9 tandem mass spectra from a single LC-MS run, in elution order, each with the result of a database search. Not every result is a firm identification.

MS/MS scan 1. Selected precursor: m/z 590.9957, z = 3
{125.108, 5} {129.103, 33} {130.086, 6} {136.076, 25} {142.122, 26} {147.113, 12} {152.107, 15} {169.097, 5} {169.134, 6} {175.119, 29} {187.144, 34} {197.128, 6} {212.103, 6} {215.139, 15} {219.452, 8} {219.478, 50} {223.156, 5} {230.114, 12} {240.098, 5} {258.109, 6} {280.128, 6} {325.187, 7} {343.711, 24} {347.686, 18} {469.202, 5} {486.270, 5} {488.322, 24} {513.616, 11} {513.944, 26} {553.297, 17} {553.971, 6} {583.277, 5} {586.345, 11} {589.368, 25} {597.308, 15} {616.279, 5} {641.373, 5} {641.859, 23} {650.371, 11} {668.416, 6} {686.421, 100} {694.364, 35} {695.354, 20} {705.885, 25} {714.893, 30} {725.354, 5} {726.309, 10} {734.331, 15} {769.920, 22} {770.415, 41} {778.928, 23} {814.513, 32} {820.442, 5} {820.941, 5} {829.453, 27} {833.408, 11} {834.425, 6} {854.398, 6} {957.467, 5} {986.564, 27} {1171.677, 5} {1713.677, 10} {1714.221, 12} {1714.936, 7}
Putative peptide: LTQEQK[+57.0215]GDKPTTIVR
Confidence: likely, 75%
Other contenders: none of these [long shot, 25%]
Neutral mass: 1769.965 Da
Ion assignments: y1 175.119; y4 488.322; y5 589.368; y6 686.421; y6^2 343.711; y7 814.513; y9 986.564; y10 1171.677; y10^2 586.345; y11^2 650.371; y12^2 714.893; y13^2 778.928; y14^2 829.453; y14^3 553.297; b2 215.139; b8 957.467; y6-H2O 668.416; y11-H2O^2 641.373; y11-NH3^2 641.859; y12-H2O^2 705.885; y13-H2O^2 769.920; y13-NH3^2 770.415; y14-H2O^2 820.442; y14-NH3^2 820.941; b2-H2O 197.128; b3-H2O 325.187; b5-NH3 583.277; a2 187.144; internal-TQ-H2O 212.103; internal-TQ 230.114; internal-QE-H2O 240.098; internal-QE 258.109; internal-K[+57.0215]GDK 486.270

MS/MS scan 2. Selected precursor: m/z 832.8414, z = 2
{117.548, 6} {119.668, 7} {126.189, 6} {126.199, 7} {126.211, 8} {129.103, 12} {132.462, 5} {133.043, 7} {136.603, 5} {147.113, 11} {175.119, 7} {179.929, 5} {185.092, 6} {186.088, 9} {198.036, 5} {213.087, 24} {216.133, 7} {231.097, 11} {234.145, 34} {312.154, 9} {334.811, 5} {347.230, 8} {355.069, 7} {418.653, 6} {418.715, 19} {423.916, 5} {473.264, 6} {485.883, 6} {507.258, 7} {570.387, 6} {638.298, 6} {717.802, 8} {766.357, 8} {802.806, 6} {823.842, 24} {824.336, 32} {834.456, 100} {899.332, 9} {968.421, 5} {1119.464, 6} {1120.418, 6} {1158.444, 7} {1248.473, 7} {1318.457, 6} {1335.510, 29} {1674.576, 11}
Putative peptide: ETVSEESDQMC[+57.0215]LSK + a sodium ion in place of a proton (+21.982 Da) (site open)
Confidence: very likely, 90%
Neutral mass: 1663.668 Da
Ion assignments: y1 147.113; y2 234.145; y3 347.230; y4 507.258; y5 638.298; y6 766.357; y8 968.421; y9 1119.464; y10 1248.473; y11 1335.510; y12^2 717.802; b2 231.097; b8 899.332; b10 1158.444; b11 1318.457; y1-H2O 129.103; y2-H2O 216.133; b2-H2O 213.087; b3-H2O 312.154; p-H2O^2 823.842; p-NH3^2 824.336; Imm-C(cam) 133.043

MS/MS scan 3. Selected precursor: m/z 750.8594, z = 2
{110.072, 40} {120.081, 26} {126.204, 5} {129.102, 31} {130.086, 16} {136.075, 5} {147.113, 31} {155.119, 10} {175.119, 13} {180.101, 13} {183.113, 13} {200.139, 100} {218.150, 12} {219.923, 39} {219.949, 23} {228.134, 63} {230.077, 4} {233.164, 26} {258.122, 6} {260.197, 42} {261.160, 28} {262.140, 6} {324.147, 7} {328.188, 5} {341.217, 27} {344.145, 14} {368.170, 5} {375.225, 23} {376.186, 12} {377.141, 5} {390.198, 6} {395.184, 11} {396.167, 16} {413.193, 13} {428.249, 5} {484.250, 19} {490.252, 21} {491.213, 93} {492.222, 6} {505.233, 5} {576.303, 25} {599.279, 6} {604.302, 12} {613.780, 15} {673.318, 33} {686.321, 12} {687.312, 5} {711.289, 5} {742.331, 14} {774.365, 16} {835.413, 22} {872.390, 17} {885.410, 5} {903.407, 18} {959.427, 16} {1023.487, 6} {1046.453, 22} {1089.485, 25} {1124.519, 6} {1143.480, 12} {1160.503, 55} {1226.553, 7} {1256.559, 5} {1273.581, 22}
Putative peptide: NLINSSWSDHEAK
Confidence: near certain, 99%
Chemical formula: C64H97N19O23 | Backbone bonds with an ion: 9 of 12 | Neutral mass: 1499.704 Da
Ion assignments: y1 147.113; y2 218.150; y4 484.250; y5 599.279; y7 872.390; y8 959.427; y9 1046.453; y10 1160.503; y11 1273.581; b2 228.134; b3 341.217; y1-H2O 129.102; y1-NH3 130.086; y10-NH3 1143.480; y11-NH3 1256.559; b8-NH3 885.410; a2 200.139; internal-LINS 428.249; Imm-H 110.072

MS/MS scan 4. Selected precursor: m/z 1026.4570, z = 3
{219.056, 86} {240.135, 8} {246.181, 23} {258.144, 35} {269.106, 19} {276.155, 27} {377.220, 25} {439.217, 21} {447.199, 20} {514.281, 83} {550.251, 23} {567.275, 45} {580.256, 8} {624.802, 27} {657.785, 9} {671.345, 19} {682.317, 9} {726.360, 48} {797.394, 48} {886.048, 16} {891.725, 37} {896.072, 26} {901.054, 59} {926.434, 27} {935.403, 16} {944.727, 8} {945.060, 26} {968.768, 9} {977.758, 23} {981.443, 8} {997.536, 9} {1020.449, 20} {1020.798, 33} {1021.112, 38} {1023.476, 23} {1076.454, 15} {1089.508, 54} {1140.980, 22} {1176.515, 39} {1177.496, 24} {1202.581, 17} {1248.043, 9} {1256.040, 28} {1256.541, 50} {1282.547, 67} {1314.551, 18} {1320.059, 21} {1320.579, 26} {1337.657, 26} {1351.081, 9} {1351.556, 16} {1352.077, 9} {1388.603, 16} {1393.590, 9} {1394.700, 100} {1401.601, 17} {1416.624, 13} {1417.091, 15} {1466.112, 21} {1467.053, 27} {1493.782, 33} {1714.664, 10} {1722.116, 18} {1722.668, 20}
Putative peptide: FEDCTLYEAPDHM[+15.9949]VKCRPLMDQYEK
Confidence: likely, 75%
Other contenders: none of these [long shot, 25%]
Neutral mass: 3076.349 Da
Ion assignments: y2 276.155; y3 439.217; y4 567.275; y7 926.434; y8 1023.476; y22^3 896.072; b18^2 1076.454; b21^2 1256.040; b22^2 1320.059; b23^2 1401.601; b24^2 1466.112; y2-H2O 258.144; y4-NH3 550.251; y19-NH3^2 1176.515; p-H2O^3 1020.449; b21^2+i 1256.541

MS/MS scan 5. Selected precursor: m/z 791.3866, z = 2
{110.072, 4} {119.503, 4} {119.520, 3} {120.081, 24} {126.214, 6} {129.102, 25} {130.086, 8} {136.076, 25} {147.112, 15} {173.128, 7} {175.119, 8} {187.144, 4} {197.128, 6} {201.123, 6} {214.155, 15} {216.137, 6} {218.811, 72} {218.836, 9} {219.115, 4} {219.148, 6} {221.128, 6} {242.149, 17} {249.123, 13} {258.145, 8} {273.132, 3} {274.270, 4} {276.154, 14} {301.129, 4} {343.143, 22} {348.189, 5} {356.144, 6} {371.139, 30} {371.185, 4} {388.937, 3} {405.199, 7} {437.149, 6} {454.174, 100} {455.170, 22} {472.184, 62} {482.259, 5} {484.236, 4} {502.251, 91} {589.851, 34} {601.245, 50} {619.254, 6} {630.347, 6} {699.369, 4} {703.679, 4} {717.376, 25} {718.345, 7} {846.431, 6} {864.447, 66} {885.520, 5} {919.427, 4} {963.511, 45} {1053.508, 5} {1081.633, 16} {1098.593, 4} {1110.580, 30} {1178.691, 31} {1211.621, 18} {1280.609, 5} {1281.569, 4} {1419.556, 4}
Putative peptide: C[+57.0215]N[-17.0265]LTFVFSKPEEK
Confidence: likely, 75%
Other contenders: none of these [long shot, 25%]
Neutral mass: 1580.759 Da
Ion assignments: y1 147.112; y2 276.154; y3 405.199; y4 502.251; y5 630.347; y6 717.376; y7 864.447; y8 963.511; y8^2 482.259; y9 1110.580; y10 1211.621; b3 371.139; b4 472.184; b5 619.254; y1-H2O 129.102; y1-NH3 130.086; y2-H2O 258.145; y4-H2O 484.236; y6-H2O 699.369; y7-H2O 846.431; b4-H2O 454.174; b5-H2O 601.245; a3 343.143; internal-TF-CO 221.128; internal-TF 249.123; internal-TFV 348.189; internal-PEE 356.144; Imm-F 120.081

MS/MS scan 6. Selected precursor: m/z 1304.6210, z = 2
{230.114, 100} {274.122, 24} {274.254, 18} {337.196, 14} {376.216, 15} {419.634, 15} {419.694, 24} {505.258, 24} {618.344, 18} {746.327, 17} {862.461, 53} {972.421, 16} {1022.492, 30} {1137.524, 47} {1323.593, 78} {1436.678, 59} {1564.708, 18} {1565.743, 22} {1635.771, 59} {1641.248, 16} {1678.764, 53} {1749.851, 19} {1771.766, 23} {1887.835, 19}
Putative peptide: EVSTAEGN[+0.9840]ALAQLWDC[+57.0215]PFIEASAK
Confidence: toss-up, 45%
Other contenders: EVSTAEGNALAQLWDC[+57.0215]PFIEASAK via the M+1 peak [toss-up, 40%]
Neutral mass: 2607.227 Da
Ion assignments under the best match: y4 376.216; y5 505.258; y6 618.344; y8 862.461; y9 1022.492; y10 1137.524; y11 1323.593; y12 1436.678; y14 1635.771; internal-ASA 230.114

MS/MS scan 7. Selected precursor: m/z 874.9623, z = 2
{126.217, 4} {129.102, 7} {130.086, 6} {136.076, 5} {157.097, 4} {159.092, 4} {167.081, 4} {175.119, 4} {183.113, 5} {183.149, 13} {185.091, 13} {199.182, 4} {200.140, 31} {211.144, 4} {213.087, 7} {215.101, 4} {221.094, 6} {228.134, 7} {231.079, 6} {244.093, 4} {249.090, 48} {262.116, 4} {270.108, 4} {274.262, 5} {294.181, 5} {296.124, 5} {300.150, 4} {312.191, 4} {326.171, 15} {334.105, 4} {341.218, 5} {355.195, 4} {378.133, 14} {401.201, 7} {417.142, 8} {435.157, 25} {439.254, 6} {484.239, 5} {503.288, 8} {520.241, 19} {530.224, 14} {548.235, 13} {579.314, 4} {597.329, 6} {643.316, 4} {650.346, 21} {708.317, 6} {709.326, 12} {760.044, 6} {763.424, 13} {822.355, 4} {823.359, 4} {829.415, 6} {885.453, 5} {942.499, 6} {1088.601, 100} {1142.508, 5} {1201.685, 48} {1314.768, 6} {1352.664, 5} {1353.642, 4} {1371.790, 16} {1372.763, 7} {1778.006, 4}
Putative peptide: M[+15.9949]TEGILPDILFNELK
Confidence: near certain, 99%
Chemical formula: C79H129N17O25S | Backbone bonds with an ion: 7 of 14 | Neutral mass: 1747.910 Da
Ion assignments: y4 503.288; y5 650.346; y9 1088.601; y10 1201.685; y11 1314.768; y12 1371.790; b2 249.090; b3 378.133; b4 435.157; b5 548.235; y1-H2O 129.102; y1-NH3 130.086; b2-CH4SO 185.091; b2-H2O 231.079; b4-H2O 417.142; b5-CH4SO 484.239; b5-H2O 530.224; b6-CH4SO 597.329; b6-H2O 643.316; a2 221.094; a5 520.241; internal-LP-CO 183.149; internal-LP 211.144; internal-PD 213.087; internal-NE 244.093; internal-LPD 326.171; internal-TEGI 401.201; internal-ILPD 439.254

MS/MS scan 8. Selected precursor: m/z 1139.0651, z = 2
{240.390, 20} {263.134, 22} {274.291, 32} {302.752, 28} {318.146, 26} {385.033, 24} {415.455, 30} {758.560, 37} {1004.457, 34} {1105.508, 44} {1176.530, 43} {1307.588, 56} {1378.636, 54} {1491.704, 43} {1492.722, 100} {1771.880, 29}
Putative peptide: EGILQMILAMATTDDELQQR via the M+1 peak
Confidence: likely, 75%
Other contenders: EGILQ[+0.9840]MILAMATTDDELQQR [long shot, 10%]
Neutral mass: 2276.116 Da (M+1 peak)
Ion assignments under the best match: y8 1004.457; y9 1105.508; y10 1176.530; y11 1307.588; y12 1378.636; y13 1491.704

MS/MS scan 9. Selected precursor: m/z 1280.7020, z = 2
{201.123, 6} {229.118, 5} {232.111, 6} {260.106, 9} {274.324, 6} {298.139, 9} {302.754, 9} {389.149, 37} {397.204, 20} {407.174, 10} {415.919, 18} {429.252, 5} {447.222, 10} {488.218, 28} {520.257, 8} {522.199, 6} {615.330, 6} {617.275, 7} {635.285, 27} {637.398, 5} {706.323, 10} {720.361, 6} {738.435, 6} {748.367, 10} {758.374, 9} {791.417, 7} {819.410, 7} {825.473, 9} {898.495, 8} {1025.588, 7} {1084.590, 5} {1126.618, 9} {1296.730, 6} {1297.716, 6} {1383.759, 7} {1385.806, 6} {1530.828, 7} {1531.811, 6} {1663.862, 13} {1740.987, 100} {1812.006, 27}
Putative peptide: DIC[+57.0215]VFLAPIFSGLTSISTYLLTK via the M+1 peak
Confidence: near certain, 99%
Chemical formula: C120H191N25O34S | Backbone bonds with an ion: 14 of 22 | Neutral mass: 2559.389 Da (M+1 peak)
Ion assignments: y5 637.398; y6 738.435; y7 825.473; y9 1025.588; y10 1126.618; y12 1296.730; y13 1383.759; y14 1530.828; y16 1740.987; y17 1812.006; b2 229.118; b3 389.149; b4 488.218; b5 635.285; b6 748.367; b7 819.410; b5-H2O 617.275; a2 201.123; internal-C[+57.0215]V-CO 232.111; internal-C[+57.0215]V 260.106; internal-C[+57.0215]VF 407.174; internal-FLAP 429.252; internal-IC[+57.0215]VF 520.257

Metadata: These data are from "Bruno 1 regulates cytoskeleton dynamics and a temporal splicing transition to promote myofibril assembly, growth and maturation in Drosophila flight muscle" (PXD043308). The sample was taken from Drosophila melanogaster. The sample: material: flight muscle. The peptides result from digestion with trypsin. Data were collected with HCD fragmentation on Q Exactive HF.